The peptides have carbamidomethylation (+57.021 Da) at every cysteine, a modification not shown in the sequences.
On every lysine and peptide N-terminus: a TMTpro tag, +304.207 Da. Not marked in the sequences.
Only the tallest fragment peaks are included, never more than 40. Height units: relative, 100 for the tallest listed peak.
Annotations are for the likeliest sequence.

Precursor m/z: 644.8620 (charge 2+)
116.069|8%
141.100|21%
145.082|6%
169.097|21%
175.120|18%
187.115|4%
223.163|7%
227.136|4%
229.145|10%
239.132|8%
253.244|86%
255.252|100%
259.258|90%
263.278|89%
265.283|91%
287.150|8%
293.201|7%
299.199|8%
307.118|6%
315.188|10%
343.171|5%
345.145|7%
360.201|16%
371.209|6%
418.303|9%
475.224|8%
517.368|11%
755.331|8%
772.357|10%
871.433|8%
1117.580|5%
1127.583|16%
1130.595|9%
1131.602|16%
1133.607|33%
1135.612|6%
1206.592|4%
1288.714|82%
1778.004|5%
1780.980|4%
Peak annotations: y1 = 175.120 | y3-NH3 = 343.171 | y3 = 360.201 | b1 = 418.303 | y4 = 475.224 | b2 = 517.368 | y7-NH3 = 755.331 | y7 = 772.357 | y8 = 871.433
Best match: LVPAEDGQR (0.90)
Modifications: only the fixed ones; Molecular formula: C49[13C]7H94N14[15N]2O18; Theoretical neutral mass: 1287.7108 Da; Intensity explained: 11%; Backbone bonds with an ion: 5 of 8; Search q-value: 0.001; Order not shown by the fragments: P3-E5, G7-Q8

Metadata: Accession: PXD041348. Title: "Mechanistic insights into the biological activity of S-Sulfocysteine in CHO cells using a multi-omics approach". Derived from Cricetulus griseus. The sample: run type: fraction series; strain: CHO-K1 GS; material: cells; extract: tryptic peptides, high pH reversed-phase fraction; fraction: fraction 2. Digestion protease: trypsin. Measured on timsTOF Pro.